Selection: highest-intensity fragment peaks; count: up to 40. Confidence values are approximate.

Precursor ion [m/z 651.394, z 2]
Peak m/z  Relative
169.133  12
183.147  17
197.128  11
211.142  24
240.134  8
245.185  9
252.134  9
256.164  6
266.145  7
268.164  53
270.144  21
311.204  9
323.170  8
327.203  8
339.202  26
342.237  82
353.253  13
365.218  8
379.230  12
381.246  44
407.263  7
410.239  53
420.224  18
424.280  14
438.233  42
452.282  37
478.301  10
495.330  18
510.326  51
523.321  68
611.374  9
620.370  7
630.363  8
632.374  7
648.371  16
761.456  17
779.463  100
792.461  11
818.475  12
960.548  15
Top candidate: AAPVALPATPAPLI
Confidence: confident
Explained intensity: 81% | Backbone bonds with an ion: 9 of 13 | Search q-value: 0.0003
Marked peaks: 245.19 (y2+), 342.24 (y3+), 510.33 (y5+), 611.37 (y6+), 779.46 (y8+), 240.13 (b3+), 339.20 (b4+), 410.24 (b5+), 523.32 (b6+), 620.37 (b7+), 792.46 (b9+), 960.55 (b11+), 761.46 (y8-H2O+), 311.20 (a4+), 495.33 (a6+), 169.13 (internal-PV-CO), 183.15 (internal-LP-CO), 197.13 (internal-PV), 211.14 (internal-LP), 252.13 (internal-PAT-H2O), 268.16 (internal-APV), 270.14 (internal-PAT), 379.23 (internal-PAPL), 381.25 (internal-PVAL), 438.23 (internal-PATPA), 478.30 (internal-PVALP)

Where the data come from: Peptides were produced with trypsin as the protease. Spectra from TripleTOF 5600.